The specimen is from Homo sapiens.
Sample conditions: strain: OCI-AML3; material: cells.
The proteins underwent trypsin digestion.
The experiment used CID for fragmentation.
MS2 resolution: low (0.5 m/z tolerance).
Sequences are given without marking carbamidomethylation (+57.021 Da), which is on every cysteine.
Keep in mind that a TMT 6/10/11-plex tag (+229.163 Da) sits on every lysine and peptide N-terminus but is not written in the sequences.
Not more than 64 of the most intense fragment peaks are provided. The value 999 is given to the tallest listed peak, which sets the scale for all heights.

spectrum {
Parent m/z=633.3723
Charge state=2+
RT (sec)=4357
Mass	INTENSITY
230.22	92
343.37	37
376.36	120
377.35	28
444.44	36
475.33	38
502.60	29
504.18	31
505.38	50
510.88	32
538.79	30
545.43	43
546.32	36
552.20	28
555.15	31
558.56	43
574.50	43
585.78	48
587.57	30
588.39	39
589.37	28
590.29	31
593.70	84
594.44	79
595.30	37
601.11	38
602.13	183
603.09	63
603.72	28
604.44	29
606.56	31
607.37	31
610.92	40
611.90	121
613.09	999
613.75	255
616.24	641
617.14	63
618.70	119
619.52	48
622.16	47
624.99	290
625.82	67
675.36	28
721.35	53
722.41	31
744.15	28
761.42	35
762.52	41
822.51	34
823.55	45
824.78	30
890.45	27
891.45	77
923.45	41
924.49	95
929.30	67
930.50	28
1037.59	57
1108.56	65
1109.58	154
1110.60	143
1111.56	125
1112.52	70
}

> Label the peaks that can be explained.
376.36: y1 +K, 505.38: y2 +E, 721.35: y4 +SE, 822.51: y5 +T, 923.45: y6 +T, 343.37: b1 +L, 444.44: b2 +T, 545.43: b3 +T, 761.42: b5 +SE, 890.45: b6 +E, 377.35: y1 13C, 722.41: y4 13C

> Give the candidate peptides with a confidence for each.
LTTSEEK 95%

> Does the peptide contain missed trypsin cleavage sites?
It has none.

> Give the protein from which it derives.
E3 ubiquitin-protein ligase HUWE1 (HUWE1, Q7Z6Z7), residues 3245 to 3251.

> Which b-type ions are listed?
b1, b2, b3, b5 and b6.